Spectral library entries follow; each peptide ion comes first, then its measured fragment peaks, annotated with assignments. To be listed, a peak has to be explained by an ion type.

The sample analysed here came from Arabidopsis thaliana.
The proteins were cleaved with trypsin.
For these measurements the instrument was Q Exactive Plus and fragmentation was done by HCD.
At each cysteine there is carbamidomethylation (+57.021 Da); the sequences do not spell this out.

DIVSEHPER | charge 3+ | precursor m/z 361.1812
102.055[0.151] (immonium E)
110.072[0.873] (immonium H)
158.091[0.118] (y(1)-NH3)
175.119[0.733] (y(1))
201.123[1.000] (a(2))
269.640[0.277] (y(4)²⁺)
377.677[0.115] (y(6)²⁺)
384.185[0.092] (y(3)-NH3)
401.213[0.576] (y(3))
538.273[0.191] (y(4))
754.350[0.132] (y(6))
ID confidence: high, 98%

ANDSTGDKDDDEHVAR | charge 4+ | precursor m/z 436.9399
102.055[0.189] (immonium E)
110.072[0.910] (immonium H)
112.087[0.110] (immonium R-NH3)
158.092[0.153] (a(2))
169.061[0.246] (b(2)-NH3)
175.119[0.600] (y(1))
186.088[0.158] (b(2))
230.077[0.140] (internal ND)
241.645[0.485] (y(4)²⁺)
246.156[0.663] (y(2))
297.161[0.341] (y(5)-H2O²⁺)
306.166[0.169] (y(5)²⁺)
345.225[1.000] (y(3))
363.678[0.125] (y(6)²⁺)
421.194[0.121] (y(7)²⁺)
453.204[0.115] (y(12)³⁺)
478.708[0.153] (y(8)²⁺)
482.283[0.471] (y(4))
542.755[0.230] (y(9)²⁺)
611.324[0.206] (y(5))
628.780[0.281] (y(11)²⁺)
679.304[0.131] (y(12)²⁺)
726.356[0.132] (y(6))
841.382[0.244] (y(7))
956.405[0.360] (y(8))
ID confidence: high, 99%

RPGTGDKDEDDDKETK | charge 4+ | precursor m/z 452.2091
102.056[0.098] (immonium E)
112.087[0.063] (immonium R-NH3)
129.103[1.000] (y(1)-H2O)
130.087[0.251] (y(1)-NH3)
141.066[0.061] (internal GT-H2O)
147.113[0.210] (y(1))
159.077[0.048] (internal GT)
217.082[0.111] (internal DE-CO)
244.129[0.061] (internal DK)
244.640[0.082] (y(4)-NH3²⁺)
245.077[0.053] (internal DE)
248.161[0.182] (y(2))
254.161[0.145] (b(2))
302.154[0.048] (y(5)-NH3²⁺)
310.667[0.200] (y(5)²⁺)
311.185[0.121] (b(3))
355.162[0.052] (internal KDE-H2O)
359.194[0.155] (y(3)-H2O)
373.174[0.050] (internal KDE)
377.205[0.085] (y(3))
405.200[0.095] (b(8)-H2O²⁺)
414.204[0.111] (b(8)²⁺)
469.253[0.075] (b(5))
478.726[0.048] (b(9)²⁺)
536.239[0.067] (b(10)²⁺)
567.256[0.056] (b(6)-NH3)
584.280[0.261] (b(6))
593.752[0.056] (b(11)²⁺)
ID confidence: high, 99%

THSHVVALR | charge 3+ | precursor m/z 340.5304
110.072[1.000] (immonium H)
158.092[0.112] (y(1)-NH3)
175.119[0.503] (y(1))
239.114[0.174] (b(2))
271.176[0.101] (y(2)-NH3)
298.151[0.085] (a(3))
326.142[0.093] (b(3))
359.239[0.377] (y(3))
458.308[0.381] (y(4))
557.379[0.111] (y(5))
ID confidence: high, 99%

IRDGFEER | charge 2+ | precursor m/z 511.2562
102.055[0.220] (immonium E)
112.087[0.185] (immonium R-NH3)
120.081[0.284] (immonium F)
158.092[0.258] (y(1)-NH3)
175.119[1.000] (y(1))
253.165[0.448] (b(2)-NH3)
270.192[0.149] (b(2))
304.161[0.773] (y(2))
385.217[0.140] (b(3))
446.202[0.106] (y(7)-NH3²⁺)
454.713[0.081] (y(7)²⁺)
561.311[0.178] (a(5))
589.310[0.180] (b(5))
637.293[0.425] (y(5))
690.355[0.325] (a(6))
718.352[0.472] (b(6))
752.319[0.498] (y(6))
819.397[0.173] (a(7))
847.395[0.154] (b(7))
891.395[0.201] (y(7)-NH3)
ID confidence: high, 99%